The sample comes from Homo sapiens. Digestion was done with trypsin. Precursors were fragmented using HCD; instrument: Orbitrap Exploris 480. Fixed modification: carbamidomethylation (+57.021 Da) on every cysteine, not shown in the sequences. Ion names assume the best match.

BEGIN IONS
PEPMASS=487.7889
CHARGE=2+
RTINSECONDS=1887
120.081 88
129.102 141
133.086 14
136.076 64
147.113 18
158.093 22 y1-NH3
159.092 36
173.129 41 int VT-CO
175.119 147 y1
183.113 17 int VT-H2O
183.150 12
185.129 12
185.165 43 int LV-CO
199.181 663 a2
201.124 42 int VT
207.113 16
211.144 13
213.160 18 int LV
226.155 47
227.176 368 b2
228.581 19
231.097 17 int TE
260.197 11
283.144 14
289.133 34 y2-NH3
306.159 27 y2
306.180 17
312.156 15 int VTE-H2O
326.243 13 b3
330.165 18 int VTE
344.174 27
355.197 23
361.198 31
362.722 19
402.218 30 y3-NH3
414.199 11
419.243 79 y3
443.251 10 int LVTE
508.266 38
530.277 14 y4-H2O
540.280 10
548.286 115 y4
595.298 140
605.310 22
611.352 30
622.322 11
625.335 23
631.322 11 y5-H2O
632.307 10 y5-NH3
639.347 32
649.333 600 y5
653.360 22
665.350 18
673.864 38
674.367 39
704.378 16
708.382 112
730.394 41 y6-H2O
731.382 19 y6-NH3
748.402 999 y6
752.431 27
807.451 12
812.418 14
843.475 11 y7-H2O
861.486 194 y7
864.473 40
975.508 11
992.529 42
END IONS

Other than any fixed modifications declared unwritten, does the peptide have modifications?
No.

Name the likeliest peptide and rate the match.
* LLVTELMR, near certain, 99%

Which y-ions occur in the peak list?
y1, y2, y3, y4, y5, y6 and y7.

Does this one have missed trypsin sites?
It has none.